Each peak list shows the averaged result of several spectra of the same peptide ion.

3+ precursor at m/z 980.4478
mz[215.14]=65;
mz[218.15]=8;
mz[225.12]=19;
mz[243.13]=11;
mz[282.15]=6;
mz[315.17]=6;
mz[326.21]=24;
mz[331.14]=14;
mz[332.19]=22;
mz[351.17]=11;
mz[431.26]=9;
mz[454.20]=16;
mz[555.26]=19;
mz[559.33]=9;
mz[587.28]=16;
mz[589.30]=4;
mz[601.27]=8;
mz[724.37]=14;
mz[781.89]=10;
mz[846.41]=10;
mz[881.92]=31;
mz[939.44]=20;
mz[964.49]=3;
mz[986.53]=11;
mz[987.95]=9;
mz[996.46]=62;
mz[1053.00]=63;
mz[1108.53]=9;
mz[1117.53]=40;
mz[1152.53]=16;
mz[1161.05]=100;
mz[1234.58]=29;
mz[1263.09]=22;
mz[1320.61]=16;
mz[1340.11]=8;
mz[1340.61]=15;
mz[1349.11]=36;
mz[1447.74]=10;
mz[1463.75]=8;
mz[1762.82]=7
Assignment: EIGNGF[+0.9840]SELNDAEDQAERFQEQVNAK (almost certain)
Modifications: deamidation on F6 | Molecular formula: C123H187N35O49 | Monoisotopic mass: 2938.3217 Da | Intensity explained: 80% | Cleavages seen: 15 of 25 | Protein: Lysine--tRNA ligase, heat inducible (lysU, P0A8N5) | Protein positions: 422-447 | Species: Escherichia coli
Interpreted peaks:
a2 215.14
y2 218.15
b2-18 225.12
b2 243.13
b3-18 282.15
y3-17 315.17
y3 332.19
y4 431.26
b5-17 454.20
y5 559.33
b6-18 601.27
y12(2+) 724.37
y13(2+) 781.89
y14(2+) 846.41
y15(2+) 881.92
y16(2+) 939.44
y17-17(2+) 987.95
y17(2+) 996.46
y18(2+) 1053.00
y19-18(2+) 1108.53
y19(2+) 1117.53
y20-17(2+) 1152.53
y20(2+) 1161.05
y23(2+) 1320.61
y24-18(2+) 1340.11
y24-17(2+) 1340.61
y24(2+) 1349.11
y12 1447.74

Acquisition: Sample source (organism): Escherichia coli. Fragmentation | HCD.